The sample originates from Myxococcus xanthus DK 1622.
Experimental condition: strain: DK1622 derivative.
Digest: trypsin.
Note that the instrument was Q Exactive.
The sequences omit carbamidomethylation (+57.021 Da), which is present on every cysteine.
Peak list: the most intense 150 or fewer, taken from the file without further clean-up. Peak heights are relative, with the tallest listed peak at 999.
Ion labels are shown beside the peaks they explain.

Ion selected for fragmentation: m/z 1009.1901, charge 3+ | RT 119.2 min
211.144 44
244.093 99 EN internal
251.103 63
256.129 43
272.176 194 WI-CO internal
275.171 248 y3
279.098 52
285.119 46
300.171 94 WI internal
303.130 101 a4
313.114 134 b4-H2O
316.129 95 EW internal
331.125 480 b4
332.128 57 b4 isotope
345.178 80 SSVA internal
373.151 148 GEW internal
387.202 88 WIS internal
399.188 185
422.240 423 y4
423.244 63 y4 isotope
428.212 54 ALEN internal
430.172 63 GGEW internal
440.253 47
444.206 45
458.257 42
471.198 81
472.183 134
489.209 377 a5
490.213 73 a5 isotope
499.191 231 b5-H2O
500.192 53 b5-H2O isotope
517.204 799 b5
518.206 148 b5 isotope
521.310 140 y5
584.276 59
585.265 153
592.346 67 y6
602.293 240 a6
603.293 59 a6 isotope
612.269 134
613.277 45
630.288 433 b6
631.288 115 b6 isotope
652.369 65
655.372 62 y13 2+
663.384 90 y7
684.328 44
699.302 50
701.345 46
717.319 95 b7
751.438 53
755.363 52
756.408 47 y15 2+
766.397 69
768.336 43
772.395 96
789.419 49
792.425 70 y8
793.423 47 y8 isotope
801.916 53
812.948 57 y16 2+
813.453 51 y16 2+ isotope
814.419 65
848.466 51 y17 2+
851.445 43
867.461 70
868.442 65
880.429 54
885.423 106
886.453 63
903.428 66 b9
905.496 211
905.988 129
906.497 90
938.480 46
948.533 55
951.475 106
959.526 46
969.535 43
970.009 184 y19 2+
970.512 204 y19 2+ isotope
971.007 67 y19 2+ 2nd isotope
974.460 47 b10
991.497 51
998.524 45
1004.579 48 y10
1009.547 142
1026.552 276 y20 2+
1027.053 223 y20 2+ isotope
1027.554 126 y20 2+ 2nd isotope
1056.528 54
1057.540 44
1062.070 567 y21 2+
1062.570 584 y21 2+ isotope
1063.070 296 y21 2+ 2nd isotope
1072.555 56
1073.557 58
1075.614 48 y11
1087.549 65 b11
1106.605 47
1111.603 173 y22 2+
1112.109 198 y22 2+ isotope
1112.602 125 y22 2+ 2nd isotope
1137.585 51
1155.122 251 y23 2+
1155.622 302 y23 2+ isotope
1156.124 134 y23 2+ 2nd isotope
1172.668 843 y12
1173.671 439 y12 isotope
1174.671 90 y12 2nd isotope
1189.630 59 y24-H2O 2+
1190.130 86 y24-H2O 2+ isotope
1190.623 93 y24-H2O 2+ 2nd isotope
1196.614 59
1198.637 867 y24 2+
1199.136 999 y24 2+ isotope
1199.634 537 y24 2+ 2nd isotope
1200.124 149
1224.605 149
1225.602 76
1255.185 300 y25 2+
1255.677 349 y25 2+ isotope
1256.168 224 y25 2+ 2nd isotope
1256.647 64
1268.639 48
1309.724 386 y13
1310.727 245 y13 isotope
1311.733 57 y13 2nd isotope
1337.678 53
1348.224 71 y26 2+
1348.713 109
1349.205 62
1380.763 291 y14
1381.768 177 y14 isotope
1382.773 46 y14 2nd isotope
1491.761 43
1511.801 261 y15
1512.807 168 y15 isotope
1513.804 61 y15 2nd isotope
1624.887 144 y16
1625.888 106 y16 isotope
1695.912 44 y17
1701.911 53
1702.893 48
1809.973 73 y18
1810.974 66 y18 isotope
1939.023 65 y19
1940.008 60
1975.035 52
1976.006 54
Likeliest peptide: SGGEWISSVALENALMAHPAVLEAAVFAGK, 99%
Elemental formula: C136H213N35O41S
Monoisotopic mass: 3024.5379 Da
Mass error: +3.5 ppm
Explained intensity: 79%
Bonds covered: 23 of 29
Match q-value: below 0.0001
Species: Myxococcus xanthus
Precursor neutral mass: 3024.548 Da
Order not fixed by the main ion series: S1-E4, V21-L22, A28-K30